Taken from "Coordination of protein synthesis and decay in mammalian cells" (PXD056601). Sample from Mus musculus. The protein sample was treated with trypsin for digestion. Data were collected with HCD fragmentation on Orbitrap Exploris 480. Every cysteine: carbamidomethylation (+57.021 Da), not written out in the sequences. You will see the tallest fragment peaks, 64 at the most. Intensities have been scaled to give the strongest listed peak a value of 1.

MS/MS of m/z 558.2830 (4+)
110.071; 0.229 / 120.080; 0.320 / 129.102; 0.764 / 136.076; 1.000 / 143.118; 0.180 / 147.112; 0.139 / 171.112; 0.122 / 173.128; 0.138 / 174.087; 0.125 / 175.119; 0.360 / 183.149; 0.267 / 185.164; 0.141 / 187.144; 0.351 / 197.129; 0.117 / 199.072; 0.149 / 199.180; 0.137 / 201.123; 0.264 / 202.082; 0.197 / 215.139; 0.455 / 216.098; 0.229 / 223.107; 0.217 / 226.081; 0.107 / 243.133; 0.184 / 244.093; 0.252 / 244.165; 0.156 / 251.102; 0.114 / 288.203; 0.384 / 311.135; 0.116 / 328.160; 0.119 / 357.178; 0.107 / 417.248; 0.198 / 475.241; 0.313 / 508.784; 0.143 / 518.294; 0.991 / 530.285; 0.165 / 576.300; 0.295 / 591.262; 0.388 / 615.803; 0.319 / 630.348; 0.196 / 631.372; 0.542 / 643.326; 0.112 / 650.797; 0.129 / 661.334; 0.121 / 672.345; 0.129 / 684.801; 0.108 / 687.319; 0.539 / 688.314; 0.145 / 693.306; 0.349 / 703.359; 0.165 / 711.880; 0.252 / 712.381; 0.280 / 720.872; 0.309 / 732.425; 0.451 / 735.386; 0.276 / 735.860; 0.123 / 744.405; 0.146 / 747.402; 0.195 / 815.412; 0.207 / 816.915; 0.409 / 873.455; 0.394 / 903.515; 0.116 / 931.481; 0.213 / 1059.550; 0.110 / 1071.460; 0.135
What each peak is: 110.07 (immonium H), 120.08 (immonium F), 174.09 (a2), 175.12 (y1), 202.08 (b2), 288.20 (y2), 417.25 (y3), 518.29 (y4), 591.26 (b11^2+), 631.37 (y5), 693.31 (b13^2+), 732.43 (y6)
Interpretation: NSLKEANHDGDFGITLTELR 90%
PTMs: none | Formula: C95H152N28O34 | Precursor error: +0.1 ppm | Bonds covered: 9 of 19 | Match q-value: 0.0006 | Protein match: Plasma membrane calcium-transporting ATPase 1 (Atp2b1, G5E829) | Organism: Mus musculus